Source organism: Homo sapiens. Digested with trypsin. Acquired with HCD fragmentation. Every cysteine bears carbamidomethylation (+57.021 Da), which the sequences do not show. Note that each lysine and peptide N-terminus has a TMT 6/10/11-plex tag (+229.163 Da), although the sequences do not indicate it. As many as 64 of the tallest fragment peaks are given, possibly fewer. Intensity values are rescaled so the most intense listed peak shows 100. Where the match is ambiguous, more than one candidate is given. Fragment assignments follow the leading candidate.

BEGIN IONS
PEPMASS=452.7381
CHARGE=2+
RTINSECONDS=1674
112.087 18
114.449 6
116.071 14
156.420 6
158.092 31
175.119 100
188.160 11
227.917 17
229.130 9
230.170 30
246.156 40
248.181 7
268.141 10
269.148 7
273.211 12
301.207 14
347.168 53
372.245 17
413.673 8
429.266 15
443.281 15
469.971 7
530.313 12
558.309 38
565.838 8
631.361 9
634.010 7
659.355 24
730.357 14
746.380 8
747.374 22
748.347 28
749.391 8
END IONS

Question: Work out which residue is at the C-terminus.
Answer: Arginine (R).

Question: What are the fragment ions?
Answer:
175.119 y(1)
347.168 y(3)
301.207 b(1)
372.245 b(2)
443.281 b(3)
558.309 b(4)
730.357 b(6)
158.092 y(1)-NH3
273.211 a(1)
530.313 a(4)
112.087 immonium R-NH3
230.170 tag ion

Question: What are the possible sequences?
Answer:
* AAADGDR (0.90)

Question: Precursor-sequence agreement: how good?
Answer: That is an error of +0.4 ppm, since the calculated m/z is 452.7379.

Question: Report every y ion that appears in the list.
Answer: y1 and y3.

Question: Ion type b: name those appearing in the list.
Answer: b1, b2, b3, b4 and b6.